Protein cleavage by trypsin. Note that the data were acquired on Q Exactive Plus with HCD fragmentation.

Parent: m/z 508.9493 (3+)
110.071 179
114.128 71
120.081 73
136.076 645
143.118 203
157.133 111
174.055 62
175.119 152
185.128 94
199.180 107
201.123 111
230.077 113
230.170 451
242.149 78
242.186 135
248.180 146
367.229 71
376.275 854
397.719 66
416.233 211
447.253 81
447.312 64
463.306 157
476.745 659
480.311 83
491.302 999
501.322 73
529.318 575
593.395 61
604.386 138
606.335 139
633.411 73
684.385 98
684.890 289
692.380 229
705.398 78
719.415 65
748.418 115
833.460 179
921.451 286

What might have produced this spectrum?
(tmt)-GELYNDIDK(tmt) (prob. 99%)

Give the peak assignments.
imm Y 136.076, internal ND 230.077, cleaved tag 230.170, y1 376.275, b2 416.233, y2 491.302, a3 501.322, b3 529.318, y3 604.386, b4 692.380, y4 719.415, y5 833.460, b6 921.451

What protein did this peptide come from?
4Fe-4S ferredoxin (E8L03_00045, A0ABX6NA03), residues 36 to 44; the same sequence is also encoded elsewhere (other genes: 1).

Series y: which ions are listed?
y1, y2, y3, y4 and y5.

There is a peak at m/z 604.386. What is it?
The ion observed at m/z 604.386 is y3. It represents the last 3 residues (IDK), charge 1+.